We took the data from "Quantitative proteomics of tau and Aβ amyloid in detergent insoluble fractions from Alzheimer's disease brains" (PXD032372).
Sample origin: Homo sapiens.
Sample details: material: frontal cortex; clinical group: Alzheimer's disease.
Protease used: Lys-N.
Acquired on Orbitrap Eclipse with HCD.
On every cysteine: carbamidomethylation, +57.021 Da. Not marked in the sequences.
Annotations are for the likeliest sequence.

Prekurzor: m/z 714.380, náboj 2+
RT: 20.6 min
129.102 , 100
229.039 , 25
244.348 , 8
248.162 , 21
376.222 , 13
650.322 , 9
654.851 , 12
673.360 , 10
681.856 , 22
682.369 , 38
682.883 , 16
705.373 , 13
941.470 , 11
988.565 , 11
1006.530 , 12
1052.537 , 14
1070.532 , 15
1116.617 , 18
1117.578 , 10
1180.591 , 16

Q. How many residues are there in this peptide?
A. 13 amino acid residues.

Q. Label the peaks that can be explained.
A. y2 = 248.162, y4 = 376.222, y9 = 941.470, y10 = 1070.532, y12 2+ = 650.322, b9 = 1052.537, b11 = 1180.591, b12 2+ = 654.851, precursor-H2O 2+ = 705.373

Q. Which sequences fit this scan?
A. KTKEGVM[Oxidation]YVGAKT (secure, 99%)